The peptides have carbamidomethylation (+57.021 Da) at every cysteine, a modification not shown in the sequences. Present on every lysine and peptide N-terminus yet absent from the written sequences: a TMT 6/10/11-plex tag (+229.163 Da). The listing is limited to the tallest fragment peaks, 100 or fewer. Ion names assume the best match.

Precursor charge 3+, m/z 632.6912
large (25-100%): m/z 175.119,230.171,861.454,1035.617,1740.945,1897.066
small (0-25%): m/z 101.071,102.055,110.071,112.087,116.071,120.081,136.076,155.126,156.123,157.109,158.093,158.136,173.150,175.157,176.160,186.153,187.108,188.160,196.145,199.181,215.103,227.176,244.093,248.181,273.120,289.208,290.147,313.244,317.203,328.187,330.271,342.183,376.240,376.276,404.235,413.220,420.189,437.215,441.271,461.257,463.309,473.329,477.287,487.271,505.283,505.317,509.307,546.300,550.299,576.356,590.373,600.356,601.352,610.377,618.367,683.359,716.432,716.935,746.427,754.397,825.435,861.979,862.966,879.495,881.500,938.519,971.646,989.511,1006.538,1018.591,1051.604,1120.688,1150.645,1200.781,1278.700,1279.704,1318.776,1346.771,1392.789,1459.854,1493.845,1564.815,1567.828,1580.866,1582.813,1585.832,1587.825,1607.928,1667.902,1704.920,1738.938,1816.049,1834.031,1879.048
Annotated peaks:
* 230.171 = whole tag
* 175.119 = y1
* 1035.617 = y6
* 861.454 = b6
* 505.283 = b3
* 120.081 = immonium F
* 618.367 = b4
* 1346.771 = b8
* 1018.591 = y6-NH3
* 317.203 = b1
* 404.235 = b2
* 1318.776 = a8
* 101.071 = immonium Q
* 112.087 = immonium R-NH3
* 158.093 = y1-NH3
* 273.120 = y2-NH3
* 1459.854 = b9
* 289.208 = a1
* 550.299 = y4
* 477.287 = a3
* 487.271 = b3-H2O
* 290.147 = y2
* 437.215 = y3
* 590.373 = a4
* 989.511 = b7
* 746.427 = b5
* 1150.645 = y7
* 1279.704 = y8 M+1
* 601.352 = internal DQK
* 600.356 = b4-H2O
* 376.240 = a2
* 1278.700 = y8
* 1704.920 = b11-NH3
* 157.109 = y1-H2O
* 420.189 = y3-NH3
* 509.307 = y6-H2O++
Best match: SSTIQDQKLFDR 99%
Modifications: only the fixed ones | Formula: C77[13C]8H140N20[15N]2O26 | From protein: Actin-binding protein WASF2 (WASF2, Q9Y6W5) | Species: Homo sapiens | Neutral mass: 1895.052 Da | Order taken from the database: none

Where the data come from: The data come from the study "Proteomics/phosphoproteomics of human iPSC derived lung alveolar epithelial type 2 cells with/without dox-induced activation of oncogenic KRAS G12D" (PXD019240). The specimen is from Homo sapiens. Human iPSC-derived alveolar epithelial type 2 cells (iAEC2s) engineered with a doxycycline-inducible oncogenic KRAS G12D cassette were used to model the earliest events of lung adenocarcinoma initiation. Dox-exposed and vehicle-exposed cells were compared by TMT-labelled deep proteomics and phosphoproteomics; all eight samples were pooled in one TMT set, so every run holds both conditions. Recorded for this sample: strain: iPSC line with NKX2-1 GFP and SFTPC tdTomato reporters; material: iPSC-derived alveolar epithelial type 2 cells; genotype: doxycycline-inducible KRAS G12D in AAVS1; extract: whole proteome; tmt mix: doxycycline vs vehicle. Digestion of the proteins employed trypsin. Mass spectrometer: Q Exactive HF-X. Multiply charged fragments may be listed at their singly charged m/z, since the data were charge-deconvoluted.